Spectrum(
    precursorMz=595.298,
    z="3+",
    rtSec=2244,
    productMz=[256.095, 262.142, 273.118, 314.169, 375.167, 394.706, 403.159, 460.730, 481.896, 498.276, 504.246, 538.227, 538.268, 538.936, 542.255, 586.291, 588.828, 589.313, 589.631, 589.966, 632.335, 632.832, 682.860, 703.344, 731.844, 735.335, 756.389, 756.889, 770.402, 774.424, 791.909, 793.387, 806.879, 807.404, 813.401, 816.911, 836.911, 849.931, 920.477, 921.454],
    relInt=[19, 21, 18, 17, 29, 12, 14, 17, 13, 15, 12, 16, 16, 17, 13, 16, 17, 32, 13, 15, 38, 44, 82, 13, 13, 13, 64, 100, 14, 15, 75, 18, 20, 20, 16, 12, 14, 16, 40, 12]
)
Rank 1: SNAFTSAGKPLDAYVDK (prob. 0.90)
Backbone bonds with an ion: 7 of 16; Measured neutral mass: 1782.872 Da; Order taken from the database: S1-N2, A7-K9, P10-V15, D16-K17
Assignments: b_3-NH3 = 256.10, y_2 = 262.14, b_3 = 273.12, b_4-NH3 = 403.16, b_12-H2O^2 = 586.29, y_11^2 = 588.83, prec-NH3^3 = 589.63, prec-NH3^3 isotope = 589.97, y_12^2 = 632.34, y_12^2 isotope = 632.83, y_13^2 = 682.86, b_14-H2O^2 = 703.34, y_14^2 = 756.39, y_14^2 isotope = 756.89, y_15^2 = 791.91, y_8 = 920.48

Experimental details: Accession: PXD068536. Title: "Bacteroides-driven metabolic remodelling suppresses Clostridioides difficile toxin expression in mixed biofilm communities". The sample was obtained from Phocaeicola dorei CL02T00C15. Sample details: strain: CL02T00C15; medium: SAB+ broth. Protease for the digest: trypsin. Acquired on timsTOF Pro.